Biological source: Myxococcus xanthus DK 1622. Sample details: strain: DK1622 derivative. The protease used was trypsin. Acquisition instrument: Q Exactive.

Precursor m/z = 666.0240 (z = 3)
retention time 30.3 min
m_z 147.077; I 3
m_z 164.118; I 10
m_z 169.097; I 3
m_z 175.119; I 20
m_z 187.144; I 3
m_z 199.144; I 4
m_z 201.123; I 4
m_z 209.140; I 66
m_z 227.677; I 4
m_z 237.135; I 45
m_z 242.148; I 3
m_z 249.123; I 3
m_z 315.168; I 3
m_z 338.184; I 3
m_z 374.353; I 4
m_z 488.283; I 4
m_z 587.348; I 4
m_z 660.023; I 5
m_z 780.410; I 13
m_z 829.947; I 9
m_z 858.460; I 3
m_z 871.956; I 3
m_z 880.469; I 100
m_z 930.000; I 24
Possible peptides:
1) HVTVNDLSVGRNVSETIR | very likely, 90%
Elemental formula: C83H142N28O29
Theoretical neutral mass: 1995.0498 Da
Error: +0.2 ppm
Matched intensity: 86%
Backbone bonds with an ion: 5 of 17
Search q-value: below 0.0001
Protein match: Alkyl hydroperoxide reductase C (ahpC, Q1DC07)
Taxon: Myxococcus xanthus
Ion assignments: y1 = 175.12, internal VT = 201.12, a2 = 209.14, b2 = 237.14, internal TVN = 315.17, b3 = 338.18, parent-H2O³⁺ = 660.02, y14²⁺ = 780.41, y15²⁺ = 829.95, y16-NH3²⁺ = 871.96, y16²⁺ = 880.47, y17²⁺ = 930.00